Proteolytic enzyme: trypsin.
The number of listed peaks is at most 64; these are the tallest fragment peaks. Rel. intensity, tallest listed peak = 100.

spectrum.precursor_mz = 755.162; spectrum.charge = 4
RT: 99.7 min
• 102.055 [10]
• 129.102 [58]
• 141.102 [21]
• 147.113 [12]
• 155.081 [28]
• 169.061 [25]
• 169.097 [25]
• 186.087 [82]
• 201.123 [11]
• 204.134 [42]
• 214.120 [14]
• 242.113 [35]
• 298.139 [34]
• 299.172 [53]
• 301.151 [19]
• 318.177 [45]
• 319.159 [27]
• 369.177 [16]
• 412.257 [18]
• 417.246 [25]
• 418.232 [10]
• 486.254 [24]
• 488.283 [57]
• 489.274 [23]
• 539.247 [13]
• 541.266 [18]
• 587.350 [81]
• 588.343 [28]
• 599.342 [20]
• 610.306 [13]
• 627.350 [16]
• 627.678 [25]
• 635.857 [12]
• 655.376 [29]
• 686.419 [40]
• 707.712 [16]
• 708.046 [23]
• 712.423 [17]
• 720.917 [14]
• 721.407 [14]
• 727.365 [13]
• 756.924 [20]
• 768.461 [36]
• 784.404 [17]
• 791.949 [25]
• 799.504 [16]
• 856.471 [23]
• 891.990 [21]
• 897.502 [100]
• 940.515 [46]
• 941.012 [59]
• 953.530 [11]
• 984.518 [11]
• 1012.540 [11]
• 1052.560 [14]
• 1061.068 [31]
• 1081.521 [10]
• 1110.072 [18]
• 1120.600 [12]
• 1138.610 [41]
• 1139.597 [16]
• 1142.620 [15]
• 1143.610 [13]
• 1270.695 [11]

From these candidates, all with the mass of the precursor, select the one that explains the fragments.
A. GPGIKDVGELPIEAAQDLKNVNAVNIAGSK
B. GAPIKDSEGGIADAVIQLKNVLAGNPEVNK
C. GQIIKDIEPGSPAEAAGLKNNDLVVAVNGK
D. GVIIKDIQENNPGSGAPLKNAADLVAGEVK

Option: C; peptide: GQIIKDIEPGSPAEAAGLKNNDLVVAVNGK. Matched b and y ions by option: 2 for A, 2 for B, 28 for C and 2 for D.

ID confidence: 99%
Ions assigned:
102.055 → imm(E)
129.102 → y1-H2O
141.102 → int(PA-CO)
147.113 → y1
155.081 → int(PG)
169.061 → b2-NH3
169.097 → int(PA)
186.087 → b2
204.134 → y2
214.120 → int(VN)
242.113 → int(PGS)
298.139 → int(PAE)
299.172 → b3
301.151 → y3-NH3
318.177 → y3
369.177 → int(PAEA)
412.257 → b4
417.246 → y4
486.254 → int(KDIE)
488.283 → y5
489.274 → b9-NH3++
539.247 → int(PGSPAE)
587.350 → y6
627.350 → y19+++
635.857 → y12++
655.376 → b6
686.419 → y7
707.712 → y22+++
708.046 → y22+++ 13C
720.917 → y14++
768.461 → b7
791.949 → y16++
799.504 → y8
856.471 → y17++
891.990 → y18++
897.502 → b8
940.515 → y19++
941.012 → y19++ 13C
1012.540 → y21++
1052.560 → b21++
1061.068 → y22++
1110.072 → b22++
1120.600 → b11-H2O
1138.610 → b11
1142.620 → y11